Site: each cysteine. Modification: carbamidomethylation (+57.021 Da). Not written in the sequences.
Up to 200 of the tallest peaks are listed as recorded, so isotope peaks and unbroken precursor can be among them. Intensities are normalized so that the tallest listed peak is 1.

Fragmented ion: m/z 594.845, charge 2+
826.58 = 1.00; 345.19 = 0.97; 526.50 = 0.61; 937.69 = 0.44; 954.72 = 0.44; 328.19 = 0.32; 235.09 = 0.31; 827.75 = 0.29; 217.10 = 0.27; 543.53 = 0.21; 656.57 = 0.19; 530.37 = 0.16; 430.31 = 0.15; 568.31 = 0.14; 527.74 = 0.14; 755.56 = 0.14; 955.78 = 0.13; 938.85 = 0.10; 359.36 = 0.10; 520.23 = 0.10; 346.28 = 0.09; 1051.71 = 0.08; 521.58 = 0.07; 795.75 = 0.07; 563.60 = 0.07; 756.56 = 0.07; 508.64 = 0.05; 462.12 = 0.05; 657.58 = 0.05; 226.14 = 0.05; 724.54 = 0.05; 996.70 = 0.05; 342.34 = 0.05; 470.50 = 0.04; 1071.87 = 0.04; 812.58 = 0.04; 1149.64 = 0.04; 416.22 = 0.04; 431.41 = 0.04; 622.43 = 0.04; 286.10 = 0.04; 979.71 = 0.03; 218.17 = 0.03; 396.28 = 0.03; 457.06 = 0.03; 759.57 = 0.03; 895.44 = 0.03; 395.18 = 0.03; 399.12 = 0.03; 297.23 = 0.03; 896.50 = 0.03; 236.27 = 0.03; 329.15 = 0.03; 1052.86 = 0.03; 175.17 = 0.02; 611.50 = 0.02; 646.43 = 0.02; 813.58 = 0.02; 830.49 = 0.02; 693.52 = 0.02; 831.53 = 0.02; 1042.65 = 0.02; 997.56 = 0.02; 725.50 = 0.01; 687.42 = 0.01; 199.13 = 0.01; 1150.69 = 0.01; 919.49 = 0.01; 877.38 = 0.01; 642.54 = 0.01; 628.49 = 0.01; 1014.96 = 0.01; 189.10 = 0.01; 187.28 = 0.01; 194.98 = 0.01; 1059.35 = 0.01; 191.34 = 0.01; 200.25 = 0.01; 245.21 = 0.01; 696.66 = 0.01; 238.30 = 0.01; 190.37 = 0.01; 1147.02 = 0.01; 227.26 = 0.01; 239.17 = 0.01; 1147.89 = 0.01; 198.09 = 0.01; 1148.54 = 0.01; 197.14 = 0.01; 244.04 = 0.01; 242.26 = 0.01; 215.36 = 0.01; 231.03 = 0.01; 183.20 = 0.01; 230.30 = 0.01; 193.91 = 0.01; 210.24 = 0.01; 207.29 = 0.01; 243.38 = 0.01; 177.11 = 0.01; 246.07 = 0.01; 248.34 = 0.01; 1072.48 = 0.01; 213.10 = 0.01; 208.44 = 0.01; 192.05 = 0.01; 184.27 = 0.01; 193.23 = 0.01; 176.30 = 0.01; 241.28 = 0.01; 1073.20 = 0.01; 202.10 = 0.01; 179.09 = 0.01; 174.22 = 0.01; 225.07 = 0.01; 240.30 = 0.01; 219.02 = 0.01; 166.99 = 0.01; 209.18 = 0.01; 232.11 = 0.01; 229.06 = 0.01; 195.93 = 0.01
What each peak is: y(1) = 175.17, y(3) = 359.36, y(4) = 430.31, y(5) = 543.53, y(6) = 656.57, y(7) = 755.56, y(8) = 826.58, y(9) = 954.72, y(10) = 1051.71, y(10)++ = 526.50, b(2) = 235.09, b(6) = 646.43, b(7) = 759.57, y(3)-NH3 = 342.34, y(9)-NH3 = 937.69, b(2)-H2O = 217.10, b(3)-H2O = 345.19, b(4)-H2O = 416.22, b(8)-H2O = 812.58, b(10)-H2O = 996.70, y(4) isotope = 431.41, y(6) isotope = 657.58, y(7) isotope = 756.56, y(8) isotope = 827.75, y(9)-NH3 isotope = 938.85, y(9) isotope = 955.78, b(10)-H2O isotope = 997.56, y(10) isotope = 1052.86
Leading candidate: HPQAVILAPSR
Certainty: very high, 99%
Elemental formula: C53H89N17O14; Explained intensity: 72%; Bond coverage: 9 of 10; Taxon: Bacillus subtilis

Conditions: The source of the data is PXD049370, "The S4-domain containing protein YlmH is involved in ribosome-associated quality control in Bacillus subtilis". Organism of origin: Bacillus subtilis subsp. subtilis str. 168. The sample: strain: 168; material: cells; medium: LB; extract: anti-FLAG affinity pull-down, in-gel tryptic digest. Proteins were subjected to digestion with trypsin. The data come from Q Exactive Plus. Fragment tolerance: 0.5 m/z.